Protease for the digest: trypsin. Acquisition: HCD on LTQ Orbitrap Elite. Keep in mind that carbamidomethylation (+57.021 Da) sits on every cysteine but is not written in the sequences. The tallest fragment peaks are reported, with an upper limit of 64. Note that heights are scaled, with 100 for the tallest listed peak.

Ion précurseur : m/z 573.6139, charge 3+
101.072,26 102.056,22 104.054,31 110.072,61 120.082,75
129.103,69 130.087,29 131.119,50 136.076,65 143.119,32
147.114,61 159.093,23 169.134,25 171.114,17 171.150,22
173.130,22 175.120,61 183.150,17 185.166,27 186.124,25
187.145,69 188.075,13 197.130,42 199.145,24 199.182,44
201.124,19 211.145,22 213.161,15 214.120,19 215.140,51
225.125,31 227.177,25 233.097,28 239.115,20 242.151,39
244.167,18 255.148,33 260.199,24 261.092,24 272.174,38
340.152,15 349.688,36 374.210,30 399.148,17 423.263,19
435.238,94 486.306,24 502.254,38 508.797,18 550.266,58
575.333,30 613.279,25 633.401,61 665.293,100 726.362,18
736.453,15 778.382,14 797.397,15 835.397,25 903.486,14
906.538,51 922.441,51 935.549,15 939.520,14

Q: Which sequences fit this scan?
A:
1) TLTHCLASGLDDYPR: 99%

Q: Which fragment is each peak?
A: 175.120 y1 | 272.174 y2 | 435.238 y3 | 550.266 y4 | 665.293 y5 | 778.382 y6 | 835.397 y7 | 215.140 b2 | 613.279 b5 | 726.362 b6 | 797.397 b7 | 255.148 y2-NH3 | 197.130 b2-H2O | 187.145 a2 | 399.148 THC internal | 110.072 immonium H | 136.076 immonium Y

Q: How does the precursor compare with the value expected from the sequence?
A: Calculated m/z 573.6104 implies an error of +6.1 ppm.

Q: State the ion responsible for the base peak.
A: At m/z 665.293: y5, corresponding to the last 5 residues (DDYPR), charge 1+.

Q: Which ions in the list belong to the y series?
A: y1, y2, y3, y4, y5, y6 and y7.